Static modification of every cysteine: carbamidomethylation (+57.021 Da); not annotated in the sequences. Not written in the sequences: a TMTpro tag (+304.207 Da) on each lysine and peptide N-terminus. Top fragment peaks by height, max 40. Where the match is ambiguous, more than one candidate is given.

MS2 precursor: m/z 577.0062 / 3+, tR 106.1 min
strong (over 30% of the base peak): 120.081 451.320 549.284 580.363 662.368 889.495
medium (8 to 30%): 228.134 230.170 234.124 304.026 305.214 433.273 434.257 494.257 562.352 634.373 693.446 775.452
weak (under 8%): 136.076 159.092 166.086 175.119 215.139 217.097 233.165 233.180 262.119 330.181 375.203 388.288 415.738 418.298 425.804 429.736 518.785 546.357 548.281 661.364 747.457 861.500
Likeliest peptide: EDILNFLEK
How sure: very strong
Runners-up: none in contention
Elemental formula: C67[13C]14H131N13[15N]4O23 | Mass error: +0.7 ppm | Bonds covered: 8 of 8 | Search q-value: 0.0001 | Order taken from the database: none
Ions assigned: imm. F 120.081; int. LN 228.134; int. NF-CO 234.124; int. NF 262.119; whole tag 305.214; int. LNF 375.203; b1 434.257; y1 451.320; b2 549.284; y2-H2O 562.352; y2 580.363; a3 634.373; b3 662.368; y3 693.446; a4 747.457; b4 775.452; a5 861.500; b5 889.495

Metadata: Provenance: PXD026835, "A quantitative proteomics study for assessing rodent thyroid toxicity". Origin (species): Rattus norvegicus. Sample conditions: strain: Wistar (RjHan:WI), male; material: liver; fraction: 2. Protease used: trypsin. Fragmentation: HCD; instrument: Q Exactive HF.